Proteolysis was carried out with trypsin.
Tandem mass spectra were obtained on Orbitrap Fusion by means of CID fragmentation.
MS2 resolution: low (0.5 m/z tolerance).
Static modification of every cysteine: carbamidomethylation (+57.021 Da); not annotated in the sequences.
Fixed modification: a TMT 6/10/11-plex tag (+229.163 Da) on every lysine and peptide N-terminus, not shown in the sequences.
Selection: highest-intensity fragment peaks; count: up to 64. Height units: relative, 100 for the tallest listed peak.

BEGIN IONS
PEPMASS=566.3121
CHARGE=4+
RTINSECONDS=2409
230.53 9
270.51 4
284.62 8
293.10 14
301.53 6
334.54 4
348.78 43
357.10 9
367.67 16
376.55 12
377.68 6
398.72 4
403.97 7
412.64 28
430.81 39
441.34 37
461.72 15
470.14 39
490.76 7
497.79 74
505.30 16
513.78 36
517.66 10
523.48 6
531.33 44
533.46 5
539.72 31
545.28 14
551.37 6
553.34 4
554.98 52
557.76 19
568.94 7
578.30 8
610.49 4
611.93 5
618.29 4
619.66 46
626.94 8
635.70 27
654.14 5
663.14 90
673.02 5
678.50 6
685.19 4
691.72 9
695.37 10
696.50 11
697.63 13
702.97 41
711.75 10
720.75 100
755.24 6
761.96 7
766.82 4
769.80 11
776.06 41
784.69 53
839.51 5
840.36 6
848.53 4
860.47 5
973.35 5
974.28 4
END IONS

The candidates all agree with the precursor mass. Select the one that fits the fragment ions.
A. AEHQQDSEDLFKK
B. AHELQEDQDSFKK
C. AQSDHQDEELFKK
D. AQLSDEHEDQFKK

A
For the b and y ions, the match counts are 18 for A, 8 for B, 7 for C and 10 for D.

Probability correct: 99%
Annotated peaks: 367.67 is y2++, 554.98 is y5++, 619.66 is y6++, 663.14 is y7++, 720.75 is y8++, 784.69 is y9++, 848.53 is y10++, 695.37 is b4+, 412.64 is b5++, 470.14 is b6++, 635.70 is b9++, 691.72 is b10++